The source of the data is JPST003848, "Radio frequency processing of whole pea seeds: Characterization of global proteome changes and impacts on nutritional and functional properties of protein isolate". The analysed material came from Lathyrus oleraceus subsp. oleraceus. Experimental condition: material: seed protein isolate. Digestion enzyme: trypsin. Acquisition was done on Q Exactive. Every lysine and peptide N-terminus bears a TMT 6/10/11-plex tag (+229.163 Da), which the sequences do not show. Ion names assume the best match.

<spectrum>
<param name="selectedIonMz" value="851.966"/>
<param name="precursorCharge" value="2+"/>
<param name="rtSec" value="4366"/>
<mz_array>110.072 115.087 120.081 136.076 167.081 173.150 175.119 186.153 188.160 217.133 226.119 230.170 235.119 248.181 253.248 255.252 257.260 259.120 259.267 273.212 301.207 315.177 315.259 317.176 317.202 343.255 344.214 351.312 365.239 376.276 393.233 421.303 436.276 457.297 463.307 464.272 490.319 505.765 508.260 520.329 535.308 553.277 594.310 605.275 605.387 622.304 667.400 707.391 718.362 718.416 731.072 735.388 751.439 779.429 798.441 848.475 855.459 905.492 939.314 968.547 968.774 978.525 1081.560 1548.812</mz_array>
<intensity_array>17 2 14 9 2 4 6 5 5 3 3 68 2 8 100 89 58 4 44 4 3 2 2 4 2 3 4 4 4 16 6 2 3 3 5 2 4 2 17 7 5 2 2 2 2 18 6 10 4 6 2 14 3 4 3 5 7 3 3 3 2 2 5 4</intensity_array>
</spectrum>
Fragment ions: 120.081 is Imm-F, 136.076 is Imm-Y, 230.170 is cleaved tag, 365.239 is a1, 376.276 is y1, 393.233 is b1, 463.307 is y2, 508.260 is b2, 520.329 is y3, 594.310 is a3, 605.275 is b3-NH3, 622.304 is b3, 667.400 is y4, 707.391 is a4, 718.362 is b4-NH3, 735.388 is b4, 798.441 is y5, 848.475 is b5, 855.459 is y6, 905.492 is b6, 968.547 is y7
Match: YDNLIGMFGSK [99%]
Elemental formula: C72[13C]8H125N15[15N]2O21S
Calculated mass: 1701.9166 Da
Intensity explained: 34%
Cleavages seen: 10 of 10
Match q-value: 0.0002
From protein: Anticodon-binding domain-containing protein (KIW84_062289, A0A9D4W8E6)
Residues: 15-25
Organism: Pisum sativum
Order taken from the database: none